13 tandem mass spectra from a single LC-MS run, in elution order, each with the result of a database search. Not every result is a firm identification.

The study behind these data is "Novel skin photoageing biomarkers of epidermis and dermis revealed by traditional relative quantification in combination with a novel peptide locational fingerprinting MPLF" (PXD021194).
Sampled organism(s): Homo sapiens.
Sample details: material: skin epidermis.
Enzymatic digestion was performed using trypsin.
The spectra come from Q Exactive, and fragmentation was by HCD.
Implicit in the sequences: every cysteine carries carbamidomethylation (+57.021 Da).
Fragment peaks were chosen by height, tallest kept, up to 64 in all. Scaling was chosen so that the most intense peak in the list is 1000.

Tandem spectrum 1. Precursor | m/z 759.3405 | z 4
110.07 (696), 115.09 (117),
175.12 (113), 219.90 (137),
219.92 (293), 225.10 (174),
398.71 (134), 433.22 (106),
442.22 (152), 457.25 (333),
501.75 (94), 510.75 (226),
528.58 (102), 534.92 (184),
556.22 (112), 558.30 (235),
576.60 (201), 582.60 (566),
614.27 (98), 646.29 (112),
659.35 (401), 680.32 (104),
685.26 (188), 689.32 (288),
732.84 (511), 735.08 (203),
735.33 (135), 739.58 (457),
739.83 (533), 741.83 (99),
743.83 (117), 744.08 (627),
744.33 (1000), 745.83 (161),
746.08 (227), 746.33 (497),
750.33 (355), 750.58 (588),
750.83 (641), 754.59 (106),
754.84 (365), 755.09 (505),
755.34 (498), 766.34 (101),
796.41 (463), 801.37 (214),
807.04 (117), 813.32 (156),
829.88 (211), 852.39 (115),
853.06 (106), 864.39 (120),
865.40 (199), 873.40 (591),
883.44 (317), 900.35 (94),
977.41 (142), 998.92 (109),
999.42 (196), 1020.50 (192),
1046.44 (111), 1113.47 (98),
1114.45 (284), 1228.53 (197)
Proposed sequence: Q[Deamidated]GSYHEQSVDRSGHSGYHHSHTTPQGR at M+1
Estimated confidence: 80%
Alternative assignments: QGSYHEQ[Deamidated]SVDRSGHSGYHHSHTTPQGR at M+1 [10%]
Fragment matches, taking the likeliest candidate:
imm H	110.07
y1	175.12
internal-HS	225.10
y7++	398.71
y8-H2O++	433.22
y8++	442.22
y4	457.25
y9-H2O++	501.75
y9++	510.75
b5-H2O	556.22
y5	558.30
y16+++	582.60
y6	659.35
y12-H2O++	680.32
b6-H2O	685.26
y12++	689.32
y13++	732.84
precursor-H2O++++	754.59
precursor-NH3++++	754.84
precursor-NH3++++ isotope	755.09
precursor-NH3++++ 2nd isotope	755.34
y7	796.41
y14++	801.37
b7-H2O	813.32
y15++	829.88
y16-H2O++	864.39
y16++	873.40
y8	883.44
b8-H2O	900.35
b18-NH3++	998.92
b9-H2O	999.42
y9	1020.50
b10-H2O	1114.45

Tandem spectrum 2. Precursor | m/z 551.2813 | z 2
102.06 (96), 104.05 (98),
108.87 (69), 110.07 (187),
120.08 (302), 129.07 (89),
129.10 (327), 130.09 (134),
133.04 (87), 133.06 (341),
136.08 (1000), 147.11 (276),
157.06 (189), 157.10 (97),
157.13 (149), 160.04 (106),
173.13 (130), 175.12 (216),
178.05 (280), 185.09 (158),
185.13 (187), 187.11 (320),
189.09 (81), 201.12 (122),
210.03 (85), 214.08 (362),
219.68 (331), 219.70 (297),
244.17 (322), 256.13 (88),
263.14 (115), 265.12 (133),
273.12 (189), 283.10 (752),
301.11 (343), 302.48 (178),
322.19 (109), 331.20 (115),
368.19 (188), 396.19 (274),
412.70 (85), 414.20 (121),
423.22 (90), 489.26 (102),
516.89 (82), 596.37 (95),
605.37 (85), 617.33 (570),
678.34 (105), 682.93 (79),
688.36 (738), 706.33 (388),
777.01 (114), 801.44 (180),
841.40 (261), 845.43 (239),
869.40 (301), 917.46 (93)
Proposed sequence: [Formyl]-GAGSIAGASASPK
Estimated confidence: 90%
Alternative assignments: nothing close
Fragment matches:
a2	129.07
y1-H2O	129.10
y1-NH3	130.09
y1	147.11
b2	157.06
b3	214.08
y2	244.17
internal-ASP	256.13
a4	273.12
b4-H2O	283.10
b4	301.11
y3	331.20
b5-H2O	396.19
b5	414.20
y5	489.26
y7	617.33
y8	688.36
y9	801.44

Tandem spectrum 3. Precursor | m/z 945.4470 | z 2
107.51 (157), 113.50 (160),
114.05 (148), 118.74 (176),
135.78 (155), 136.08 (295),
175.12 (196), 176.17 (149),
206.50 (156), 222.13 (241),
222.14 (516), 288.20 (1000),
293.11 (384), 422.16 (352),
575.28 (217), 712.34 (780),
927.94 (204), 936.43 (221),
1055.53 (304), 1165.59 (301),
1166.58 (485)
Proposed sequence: YEELQQ[Deamidated]TAGRHGDDLR at M+1
Estimated confidence: 40%
Alternative assignments: YEELQ[Deamidated]QTAGRHGDDLR at M+1 [40%]
Fragment matches, taking the likeliest candidate:
imm Y	136.08
y1	175.12
y2	288.20
b2	293.11
b3	422.16
y5	575.28
y6	712.34
precursor-NH3++	936.43

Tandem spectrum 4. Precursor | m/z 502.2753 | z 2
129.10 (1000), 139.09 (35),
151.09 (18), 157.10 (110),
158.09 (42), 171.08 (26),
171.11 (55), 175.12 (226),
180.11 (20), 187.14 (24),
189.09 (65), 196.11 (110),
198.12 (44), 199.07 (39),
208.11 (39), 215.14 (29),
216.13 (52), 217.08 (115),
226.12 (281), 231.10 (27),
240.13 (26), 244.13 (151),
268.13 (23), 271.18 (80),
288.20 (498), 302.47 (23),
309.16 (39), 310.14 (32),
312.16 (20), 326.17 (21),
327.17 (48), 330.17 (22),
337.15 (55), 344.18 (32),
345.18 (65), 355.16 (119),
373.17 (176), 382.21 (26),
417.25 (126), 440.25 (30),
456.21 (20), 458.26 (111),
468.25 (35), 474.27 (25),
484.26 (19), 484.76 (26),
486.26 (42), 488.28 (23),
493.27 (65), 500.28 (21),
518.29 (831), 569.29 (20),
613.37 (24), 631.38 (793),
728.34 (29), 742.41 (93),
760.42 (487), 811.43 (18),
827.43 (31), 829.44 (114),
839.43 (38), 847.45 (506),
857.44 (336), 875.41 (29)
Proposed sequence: KDELTEIR
Estimated confidence: 65%
Alternative assignments: KEDLTEIR [10%]
The peaks leave doubt about the order of one residue pair.
Fragment matches, taking the likeliest candidate:
y1-NH3	158.09
y1	175.12
internal-LT-CO	187.14
internal-LT	215.14
a2	216.13
b2-H2O	226.12
internal-TE	231.10
b2	244.13
y2-NH3	271.18
y2	288.20
internal-ELT-H2O	326.17
internal-ELT	344.18
a3	345.18
b3-H2O	355.16
b3	373.17
y3	417.25
a4	458.26
b4-H2O	468.25
b4	486.26
precursor-H2O++	493.27
y4-H2O	500.28
y4	518.29
b5-H2O	569.29
y5-H2O	613.37
y5	631.38
y6-H2O	742.41
y6	760.42
y7-H2O	857.44

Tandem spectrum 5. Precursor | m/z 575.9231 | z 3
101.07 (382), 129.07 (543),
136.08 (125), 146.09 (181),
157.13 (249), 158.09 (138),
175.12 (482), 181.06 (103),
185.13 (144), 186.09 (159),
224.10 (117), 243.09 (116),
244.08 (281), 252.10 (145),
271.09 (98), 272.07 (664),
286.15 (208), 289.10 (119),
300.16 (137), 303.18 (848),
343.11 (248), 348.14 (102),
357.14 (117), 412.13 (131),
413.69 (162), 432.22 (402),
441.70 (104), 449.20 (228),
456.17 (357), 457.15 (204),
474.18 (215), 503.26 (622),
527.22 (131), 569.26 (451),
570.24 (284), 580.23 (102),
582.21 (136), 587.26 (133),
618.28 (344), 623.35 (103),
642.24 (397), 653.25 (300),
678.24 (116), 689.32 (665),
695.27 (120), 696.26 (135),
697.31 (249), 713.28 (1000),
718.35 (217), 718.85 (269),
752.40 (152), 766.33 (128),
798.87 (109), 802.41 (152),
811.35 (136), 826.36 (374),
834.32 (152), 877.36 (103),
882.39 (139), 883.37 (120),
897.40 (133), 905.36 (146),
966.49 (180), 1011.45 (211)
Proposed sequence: QCANLQNAIADAEQR plus an aluminium ion in place of three protons (+23.958 Da), site not determined
Estimated confidence: 90%
Alternative assignments: nothing close
Fragment matches:
a1	101.07
internal-AI-CO	157.13
y1-NH3	158.09
y1	175.12
internal-AI	185.13
internal-AN	186.09
b2-H2O	271.09
b2-NH3	272.07
y2-NH3	286.15
b2	289.10
y2	303.18
b3-NH3	343.11
y6-H2O++	348.14
y6++	357.14
y7++	413.69
y3	432.22
y8++	449.20
b4-H2O	456.17
b4-NH3	457.15
b4	474.18
y4	503.26
b5-H2O	569.26
b5	587.26
y11-NH3++	618.28
y5	642.24
y6-H2O	695.27
y6-NH3	696.26
b6-H2O	697.31
y6	713.28
b7-H2O	811.35
y7	826.36
b8-H2O	882.39
b8-NH3	883.37
y8	897.40
y9	1011.45

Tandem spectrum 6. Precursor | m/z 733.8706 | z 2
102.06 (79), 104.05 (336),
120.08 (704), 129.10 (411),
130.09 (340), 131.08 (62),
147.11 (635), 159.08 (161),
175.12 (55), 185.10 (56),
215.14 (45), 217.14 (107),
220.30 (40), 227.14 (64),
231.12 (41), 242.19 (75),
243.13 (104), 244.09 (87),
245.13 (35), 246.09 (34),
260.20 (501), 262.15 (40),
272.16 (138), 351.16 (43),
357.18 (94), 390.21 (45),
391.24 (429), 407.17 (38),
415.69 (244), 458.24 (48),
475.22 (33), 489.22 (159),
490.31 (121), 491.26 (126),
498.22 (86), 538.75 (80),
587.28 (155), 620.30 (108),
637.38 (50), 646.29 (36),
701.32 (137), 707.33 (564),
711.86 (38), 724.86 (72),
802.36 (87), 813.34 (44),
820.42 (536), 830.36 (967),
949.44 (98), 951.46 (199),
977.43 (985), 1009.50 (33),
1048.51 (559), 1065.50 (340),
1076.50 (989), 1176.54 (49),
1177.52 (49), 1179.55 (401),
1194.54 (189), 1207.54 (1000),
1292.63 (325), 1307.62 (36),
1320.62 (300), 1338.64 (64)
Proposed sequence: [Formyl]-RTTAENEFVMLK
Estimated confidence: 35%
Alternative assignments: RT[Formyl]TAENEFVMLK [10%]; RTT[Formyl]AENEFVMLK [10%]
Too few site-determining ions to place the modification firmly.
Fragment matches, taking the likeliest candidate:
imm E	102.06
imm M	104.05
imm F	120.08
y1-H2O	129.10
y1-NH3	130.09
y1	147.11
b1	185.10
internal-ML-CO	217.14
internal-VM	231.12
y2-H2O	242.19
internal-EN	244.09
internal-ML	245.13
y2	260.20
b6++	351.16
y3	391.24
b7-NH3++	407.17
b7++	415.69
b4	458.24
b8++	489.22
y4	490.31
b9++	538.75
b5	587.28
y5	637.38
b6	701.32
precursor-H2O++	724.86
b7-NH3	813.34
b7	830.36
a8	949.44
b8	977.43
y8	1009.50
a9	1048.51
b9	1076.50
a10	1179.55
b10	1207.54
a11	1292.63
b11	1320.62

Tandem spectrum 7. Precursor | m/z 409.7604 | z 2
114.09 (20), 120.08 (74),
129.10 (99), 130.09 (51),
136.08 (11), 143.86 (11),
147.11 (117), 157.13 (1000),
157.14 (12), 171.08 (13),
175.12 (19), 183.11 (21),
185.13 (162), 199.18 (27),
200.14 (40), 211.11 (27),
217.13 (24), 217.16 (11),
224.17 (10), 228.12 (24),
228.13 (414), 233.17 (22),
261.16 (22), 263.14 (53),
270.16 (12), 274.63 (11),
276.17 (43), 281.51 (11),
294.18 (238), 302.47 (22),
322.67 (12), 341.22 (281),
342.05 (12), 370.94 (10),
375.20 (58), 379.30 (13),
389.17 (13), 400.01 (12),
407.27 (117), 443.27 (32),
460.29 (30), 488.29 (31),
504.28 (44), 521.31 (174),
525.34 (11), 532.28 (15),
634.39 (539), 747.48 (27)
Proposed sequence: AIINLFK
Estimated confidence: 99%
Alternative assignments: nothing close
Fragment matches:
imm F	120.08
y1-H2O	129.10
y1-NH3	130.09
y1	147.11
a2	157.13
b2	185.13
internal-IN-CO	200.14
internal-IN	228.13
y4++	261.16
y2-H2O	276.17
y2	294.18
internal-IIN	341.22
internal-NLF	375.20
y3	407.27
internal-INLF	488.29
y4-NH3	504.28
y4	521.31
b5	525.34
y5	634.39
y6	747.48

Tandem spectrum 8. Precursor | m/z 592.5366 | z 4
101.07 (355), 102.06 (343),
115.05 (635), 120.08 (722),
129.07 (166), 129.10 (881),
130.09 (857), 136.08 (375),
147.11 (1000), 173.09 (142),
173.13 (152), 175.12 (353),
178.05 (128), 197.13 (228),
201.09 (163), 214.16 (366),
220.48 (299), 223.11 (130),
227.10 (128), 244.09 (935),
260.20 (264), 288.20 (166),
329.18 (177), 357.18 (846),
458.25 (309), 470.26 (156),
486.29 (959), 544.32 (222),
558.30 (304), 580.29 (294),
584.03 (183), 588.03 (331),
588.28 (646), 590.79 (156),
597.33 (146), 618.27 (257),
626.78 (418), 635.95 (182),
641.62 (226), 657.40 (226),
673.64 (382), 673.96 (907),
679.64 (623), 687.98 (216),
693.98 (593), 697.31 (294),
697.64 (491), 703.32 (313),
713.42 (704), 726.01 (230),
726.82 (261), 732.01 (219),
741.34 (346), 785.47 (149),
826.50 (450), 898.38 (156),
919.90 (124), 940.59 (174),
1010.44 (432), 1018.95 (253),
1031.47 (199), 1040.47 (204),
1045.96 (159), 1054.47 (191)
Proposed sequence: QISNLQQSISDAEQRGENALK with a calcium ion in place of two protons (+37.947 Da) (unlocalised)
Estimated confidence: 40%
Alternative assignments: nothing close
Fragment matches:
a1	101.07
imm E	102.06
y1-H2O	129.10
y1-NH3	130.09
y1	147.11
a2	214.16
y2	260.20
b3	329.18
y8++	458.25
y10++	558.30
precursor-H2O++++	588.03
precursor-NH3++++	588.28
b18-NH3++	1010.44
b18++	1018.95
b19-NH3++	1045.96
b19++	1054.47

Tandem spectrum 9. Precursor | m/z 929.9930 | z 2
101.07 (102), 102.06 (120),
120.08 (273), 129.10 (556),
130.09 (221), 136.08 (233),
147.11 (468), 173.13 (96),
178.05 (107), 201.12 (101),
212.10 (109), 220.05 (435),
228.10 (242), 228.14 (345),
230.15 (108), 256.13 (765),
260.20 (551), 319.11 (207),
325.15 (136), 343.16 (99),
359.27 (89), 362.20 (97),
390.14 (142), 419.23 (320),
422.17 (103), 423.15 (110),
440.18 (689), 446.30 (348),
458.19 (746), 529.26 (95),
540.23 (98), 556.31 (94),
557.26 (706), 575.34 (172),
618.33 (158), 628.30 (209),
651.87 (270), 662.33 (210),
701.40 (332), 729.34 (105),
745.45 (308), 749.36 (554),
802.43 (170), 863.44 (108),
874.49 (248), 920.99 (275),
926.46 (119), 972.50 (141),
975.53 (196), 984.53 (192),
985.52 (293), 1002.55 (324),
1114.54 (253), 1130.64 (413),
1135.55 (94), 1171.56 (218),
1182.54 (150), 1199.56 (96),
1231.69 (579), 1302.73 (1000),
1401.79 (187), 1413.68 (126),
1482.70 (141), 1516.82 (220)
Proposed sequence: [Formyl]-NLSDVATKQEGLESVLK
Estimated confidence: 85%
Alternative assignments: nothing close
Fragment matches:
imm Q	101.07
imm E	102.06
y1-H2O	129.10
y1-NH3	130.09
y1	147.11
internal-LS-CO	173.13
internal-LS	201.12
a2	228.14
internal-TK	230.15
b2	256.13
y2	260.20
b3-H2O	325.15
b3	343.16
y3	359.27
b4-H2O	440.18
y4	446.30
b4	458.19
a5	529.26
b5-NH3	540.23
b5	557.26
y5	575.34
b6	628.30
y12++	651.87
y13++	701.40
b7	729.34
y7	745.45
y15++	802.43
y8	874.49
precursor-H2O++	920.99
y9-H2O	984.53
y9-NH3	985.52
y9	1002.55
b10	1114.54
y10	1130.64
b11	1171.56
y11	1231.69
y12	1302.73
y13	1401.79
b13	1413.68
b14-H2O	1482.70
y14	1516.82

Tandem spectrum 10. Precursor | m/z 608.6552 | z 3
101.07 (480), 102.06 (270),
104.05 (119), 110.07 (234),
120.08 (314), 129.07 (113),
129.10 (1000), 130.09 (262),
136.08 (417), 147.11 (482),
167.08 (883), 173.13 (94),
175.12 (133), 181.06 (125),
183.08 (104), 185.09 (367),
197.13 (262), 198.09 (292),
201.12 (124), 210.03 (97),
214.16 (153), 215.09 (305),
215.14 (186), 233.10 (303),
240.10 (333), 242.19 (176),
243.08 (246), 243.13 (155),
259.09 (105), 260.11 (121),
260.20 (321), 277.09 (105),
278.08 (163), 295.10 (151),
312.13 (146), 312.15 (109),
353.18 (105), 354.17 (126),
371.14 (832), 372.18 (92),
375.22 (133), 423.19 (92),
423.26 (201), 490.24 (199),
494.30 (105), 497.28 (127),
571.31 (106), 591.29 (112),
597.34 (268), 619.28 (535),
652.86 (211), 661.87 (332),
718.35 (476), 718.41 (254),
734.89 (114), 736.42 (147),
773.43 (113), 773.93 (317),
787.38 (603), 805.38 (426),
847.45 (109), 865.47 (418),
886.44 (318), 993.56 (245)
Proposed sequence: EMQIESLKEELAYLK
Estimated confidence: 99%
Alternative assignments: nothing close
Fragment matches:
imm Q	101.07
a1	102.06
imm M	104.05
y1-H2O	129.10
y1-NH3	130.09
imm Y	136.08
y1	147.11
a2	233.10
y2-H2O	242.19
b2-H2O	243.08
y2	260.20
internal-EEL-H2O	354.17
b3-H2O	371.14
internal-EEL	372.18
y3	423.26
y4	494.30
y8++	497.28
y10++	597.34
y11-H2O++	652.86
y11++	661.87
y12++	718.41
y6	736.42
y13-H2O++	773.43
y13-NH3++	773.93
y7-H2O	847.45
y7	865.47
y8	993.56

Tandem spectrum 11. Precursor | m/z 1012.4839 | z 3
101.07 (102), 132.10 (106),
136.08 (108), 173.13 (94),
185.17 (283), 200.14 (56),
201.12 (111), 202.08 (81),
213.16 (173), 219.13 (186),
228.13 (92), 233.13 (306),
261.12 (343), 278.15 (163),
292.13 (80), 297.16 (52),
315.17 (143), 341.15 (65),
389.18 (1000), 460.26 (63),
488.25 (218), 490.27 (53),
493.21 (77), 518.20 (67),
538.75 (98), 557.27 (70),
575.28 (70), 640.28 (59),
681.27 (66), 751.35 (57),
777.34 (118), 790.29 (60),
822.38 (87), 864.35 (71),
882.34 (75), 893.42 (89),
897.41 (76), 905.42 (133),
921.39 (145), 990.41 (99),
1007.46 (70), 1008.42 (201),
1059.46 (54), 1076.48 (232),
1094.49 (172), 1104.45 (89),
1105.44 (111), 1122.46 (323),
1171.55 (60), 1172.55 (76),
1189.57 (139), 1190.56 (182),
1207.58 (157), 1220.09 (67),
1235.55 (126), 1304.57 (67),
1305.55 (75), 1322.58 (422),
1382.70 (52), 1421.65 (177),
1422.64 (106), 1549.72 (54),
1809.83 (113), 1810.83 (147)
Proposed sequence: no confident match

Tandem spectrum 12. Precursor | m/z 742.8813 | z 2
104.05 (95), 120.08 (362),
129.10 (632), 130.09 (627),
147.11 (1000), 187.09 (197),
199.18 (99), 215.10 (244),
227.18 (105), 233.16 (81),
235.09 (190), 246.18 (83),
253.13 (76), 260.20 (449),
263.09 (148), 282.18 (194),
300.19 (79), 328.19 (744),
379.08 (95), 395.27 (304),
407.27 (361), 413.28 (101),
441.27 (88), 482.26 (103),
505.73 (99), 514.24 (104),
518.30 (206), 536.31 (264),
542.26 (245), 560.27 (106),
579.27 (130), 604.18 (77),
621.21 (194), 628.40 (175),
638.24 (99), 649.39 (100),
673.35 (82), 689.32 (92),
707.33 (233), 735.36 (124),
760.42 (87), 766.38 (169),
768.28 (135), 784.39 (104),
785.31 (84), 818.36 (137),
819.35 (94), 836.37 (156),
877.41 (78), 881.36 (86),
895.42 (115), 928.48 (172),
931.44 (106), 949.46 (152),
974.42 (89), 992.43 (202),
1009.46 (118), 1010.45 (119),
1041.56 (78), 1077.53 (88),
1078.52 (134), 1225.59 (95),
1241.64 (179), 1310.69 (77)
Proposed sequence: unassigned

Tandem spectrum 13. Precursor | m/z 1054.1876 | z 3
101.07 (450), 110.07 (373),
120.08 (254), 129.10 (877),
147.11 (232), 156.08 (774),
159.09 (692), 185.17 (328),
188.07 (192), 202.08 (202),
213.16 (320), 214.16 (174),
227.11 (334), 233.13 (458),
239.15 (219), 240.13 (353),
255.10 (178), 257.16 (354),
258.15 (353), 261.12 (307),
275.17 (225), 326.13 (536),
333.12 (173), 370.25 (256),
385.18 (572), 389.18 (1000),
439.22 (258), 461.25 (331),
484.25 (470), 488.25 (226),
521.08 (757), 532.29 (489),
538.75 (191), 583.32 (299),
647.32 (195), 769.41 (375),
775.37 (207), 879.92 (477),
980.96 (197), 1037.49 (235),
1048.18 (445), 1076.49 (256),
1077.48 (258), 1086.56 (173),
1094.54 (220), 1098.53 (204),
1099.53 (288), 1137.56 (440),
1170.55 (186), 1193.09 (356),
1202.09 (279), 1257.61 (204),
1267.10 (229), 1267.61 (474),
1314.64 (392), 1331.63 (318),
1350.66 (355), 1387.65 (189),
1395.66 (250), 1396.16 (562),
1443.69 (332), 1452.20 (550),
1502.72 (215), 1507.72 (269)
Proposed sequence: KQIEQMQSLISDAEERGEQALQDAWQK at M+1
Estimated confidence: 99%
Alternative assignments: nothing close
Fragment matches:
imm Q	101.07
y1-H2O	129.10
y1	147.11
imm W	159.09
b2-H2O	239.15
b2-NH3	240.13
b2	257.16
y2-NH3	258.15
y2	275.17
b3	370.25
y3	461.25
y4	532.29
y5	647.32
y6	775.37
y15++	879.92
y17++	980.96
y18++	1037.49
precursor-NH3+++	1048.18
b9	1086.56
y20++	1137.56
b21++	1193.09
y22++	1267.10
y22++ isotope	1267.61
b23++	1314.64
y24++	1395.66
y24++ isotope	1396.16
y25-NH3++	1443.69
y25++	1452.20
y26-NH3++	1507.72